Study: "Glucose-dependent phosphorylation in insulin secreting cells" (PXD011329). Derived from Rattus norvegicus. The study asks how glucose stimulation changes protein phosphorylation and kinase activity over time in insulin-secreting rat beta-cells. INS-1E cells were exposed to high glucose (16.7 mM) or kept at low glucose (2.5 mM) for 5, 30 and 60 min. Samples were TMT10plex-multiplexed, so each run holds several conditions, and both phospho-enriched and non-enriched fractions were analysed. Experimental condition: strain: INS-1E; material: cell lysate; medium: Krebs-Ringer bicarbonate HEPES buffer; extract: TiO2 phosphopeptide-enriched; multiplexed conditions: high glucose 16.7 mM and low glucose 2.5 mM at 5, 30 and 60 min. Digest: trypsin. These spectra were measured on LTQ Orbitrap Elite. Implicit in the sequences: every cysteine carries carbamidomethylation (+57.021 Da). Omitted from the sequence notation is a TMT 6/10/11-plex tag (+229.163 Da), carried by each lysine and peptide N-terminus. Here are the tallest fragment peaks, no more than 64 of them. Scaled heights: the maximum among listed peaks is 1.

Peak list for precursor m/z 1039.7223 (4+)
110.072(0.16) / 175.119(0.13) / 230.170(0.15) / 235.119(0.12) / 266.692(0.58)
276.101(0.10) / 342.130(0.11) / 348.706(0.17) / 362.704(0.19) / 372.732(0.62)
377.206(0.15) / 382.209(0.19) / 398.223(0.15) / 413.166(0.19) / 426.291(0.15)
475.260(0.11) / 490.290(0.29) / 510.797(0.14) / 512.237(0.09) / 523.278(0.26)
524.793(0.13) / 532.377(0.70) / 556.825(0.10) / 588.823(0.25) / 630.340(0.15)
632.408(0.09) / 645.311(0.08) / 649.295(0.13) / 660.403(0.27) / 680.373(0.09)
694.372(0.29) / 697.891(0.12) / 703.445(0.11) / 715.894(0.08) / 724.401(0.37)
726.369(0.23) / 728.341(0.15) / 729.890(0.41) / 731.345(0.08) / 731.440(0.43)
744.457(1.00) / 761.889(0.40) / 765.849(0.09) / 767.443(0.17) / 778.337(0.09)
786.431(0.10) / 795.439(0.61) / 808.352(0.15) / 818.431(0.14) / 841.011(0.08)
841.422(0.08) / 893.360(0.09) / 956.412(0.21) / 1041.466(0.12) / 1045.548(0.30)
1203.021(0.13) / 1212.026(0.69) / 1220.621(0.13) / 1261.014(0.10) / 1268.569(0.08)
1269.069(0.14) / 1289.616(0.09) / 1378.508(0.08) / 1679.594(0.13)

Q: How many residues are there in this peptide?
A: Residue count: 33.

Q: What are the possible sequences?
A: M[+15.9949]LPHAPGVQM[+15.9949]QAIPEDAVHEDS[+79.9663]GDEDGEDPDKR
Probability: 0.99
Other contenders: none close

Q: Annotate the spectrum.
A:
744.457 → y4
532.377 → y2
1212.026 → y20-H3PO4(2+)
372.732 → y4(2+)
795.439 → b5
266.692 → y2(2+)
731.440 → b5-CH4SO
761.889 → b12(2+)
724.401 → b4
1045.548 → y7
490.290 → b2
660.403 → b4-CH4SO
523.278 → y7(2+)
588.823 → b9(2+)
726.369 → b11(2+)
362.704 → b4(2+)
413.166 → int PEDA
382.209 → int PGVQ
767.443 → a5
110.072 → imm. H
377.206 → b1
398.223 → b5(2+)
230.170 → cleaved tag
426.291 → b2-CH4SO
1269.069 → y21-H3PO4(2+) iso1
818.431 → b13(2+)
175.119 → y1
649.295 → int PEDAVH
524.793 → b8(2+)
1041.466 → y17-H3PO4(2+)
235.119 → int PH
342.130 → int PED
475.260 → b7(2+)
1261.014 → y20(2+)
276.101 → int QM[+15.9949]
512.237 → int PEDAV
765.849 → y12-H3PO4(2+)
1289.616 → y9
645.311 → y9(2+)
841.011 → y20(3+)
1268.569 → y21-H3PO4(2+)

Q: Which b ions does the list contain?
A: b1, b2, b4, b5, b7, b8, b9, b11, b12 and b13.